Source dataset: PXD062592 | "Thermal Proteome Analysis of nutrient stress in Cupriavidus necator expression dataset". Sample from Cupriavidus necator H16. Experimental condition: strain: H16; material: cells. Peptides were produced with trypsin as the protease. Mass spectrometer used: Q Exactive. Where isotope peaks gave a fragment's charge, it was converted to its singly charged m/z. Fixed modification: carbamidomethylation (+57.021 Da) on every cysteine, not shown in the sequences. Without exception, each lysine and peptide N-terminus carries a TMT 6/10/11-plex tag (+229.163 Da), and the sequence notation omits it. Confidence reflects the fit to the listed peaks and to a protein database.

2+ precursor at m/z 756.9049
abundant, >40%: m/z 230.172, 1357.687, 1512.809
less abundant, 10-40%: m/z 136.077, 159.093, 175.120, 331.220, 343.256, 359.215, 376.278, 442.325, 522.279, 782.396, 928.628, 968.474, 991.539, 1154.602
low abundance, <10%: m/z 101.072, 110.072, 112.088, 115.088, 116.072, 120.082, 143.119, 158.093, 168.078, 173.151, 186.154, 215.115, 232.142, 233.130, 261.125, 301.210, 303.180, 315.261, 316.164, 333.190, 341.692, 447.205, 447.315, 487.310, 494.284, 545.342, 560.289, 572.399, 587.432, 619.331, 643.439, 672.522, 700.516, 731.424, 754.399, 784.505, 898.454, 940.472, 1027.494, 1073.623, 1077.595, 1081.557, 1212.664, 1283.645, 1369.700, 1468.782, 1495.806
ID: EYPYWLVTGR
Confidence in the match: near certain
Molecular formula: C70[13C]4H106N15[15N]O18
Mass error: -1.5 ppm
Intensity explained: 61%
Cleavages seen: 9 of 9
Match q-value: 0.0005
Taxon: Cupriavidus necator
Observed mass: 1511.795 Da
Fragment ions: 175.120 = y(1); 232.142 = y(2); 333.190 = y(3); 545.342 = y(5); 731.424 = y(6); 991.539 = y(8); 1154.602 = y(9); 359.215 = b(1); 522.279 = b(2); 619.331 = b(3); 782.396 = b(4); 968.474 = b(5); 1081.557 = b(6); 158.093 = y(1)-NH3; 215.115 = y(2)-NH3; 316.164 = y(3)-NH3; 331.220 = a(1); 494.284 = a(2); 754.399 = a(4); 1512.809 = prec; 447.205 = PYW internal; 560.289 = PYWL internal; 112.088 = imm(R-NH3); 136.077 = imm(Y); 159.093 = imm(W); 230.172 = tag ion